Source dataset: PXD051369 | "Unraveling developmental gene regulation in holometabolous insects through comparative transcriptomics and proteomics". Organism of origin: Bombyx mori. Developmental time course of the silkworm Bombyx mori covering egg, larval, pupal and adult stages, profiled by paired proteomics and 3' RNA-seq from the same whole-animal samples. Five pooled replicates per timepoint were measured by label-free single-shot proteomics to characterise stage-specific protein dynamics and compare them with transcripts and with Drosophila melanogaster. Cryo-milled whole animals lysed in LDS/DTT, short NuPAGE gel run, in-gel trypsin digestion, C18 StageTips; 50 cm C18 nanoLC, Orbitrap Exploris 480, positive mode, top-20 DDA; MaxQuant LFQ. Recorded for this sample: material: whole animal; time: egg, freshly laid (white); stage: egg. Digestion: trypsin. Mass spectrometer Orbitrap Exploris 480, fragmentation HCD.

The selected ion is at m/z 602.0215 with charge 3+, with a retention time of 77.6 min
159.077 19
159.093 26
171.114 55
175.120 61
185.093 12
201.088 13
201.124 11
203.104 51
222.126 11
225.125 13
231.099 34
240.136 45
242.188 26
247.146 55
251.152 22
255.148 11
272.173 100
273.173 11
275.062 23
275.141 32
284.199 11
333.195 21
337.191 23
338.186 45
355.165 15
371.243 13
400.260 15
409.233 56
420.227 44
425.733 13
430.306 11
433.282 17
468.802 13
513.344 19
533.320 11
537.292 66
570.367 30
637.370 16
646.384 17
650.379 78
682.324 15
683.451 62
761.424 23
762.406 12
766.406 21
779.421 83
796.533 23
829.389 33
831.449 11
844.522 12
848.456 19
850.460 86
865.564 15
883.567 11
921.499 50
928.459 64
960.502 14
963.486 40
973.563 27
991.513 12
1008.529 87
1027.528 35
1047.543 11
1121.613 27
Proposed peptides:
- AVLKSAILSAAELQHPR - 0.99
Chemical formula: C80H138N24O23; Theoretical neutral mass: 1803.0367 Da; Cleavages seen: 13 of 16; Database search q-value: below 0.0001; Observed mass: 1803.043 Da
Ions assigned:
272.173	y(2)
1008.529	y(9)
850.460	y(7)
779.421	y(6)
650.379	y(5)
537.292	y(4)
683.451	b(7)
175.120	y(1)
409.233	y(3)
171.114	b(2)
921.499	y(8)
570.367	b(6)
1121.613	y(10)
242.188	internal LK
796.533	b(8)
159.077	internal SA
433.282	b(9)-H2O²⁺
400.260	internal LKSA
865.564	b(9)-H2O
201.088	internal AE
425.733	y(7)²⁺
468.802	b(10)-H2O²⁺
883.567	b(9)
284.199	b(3)
201.124	internal LS
255.148	y(2)-NH3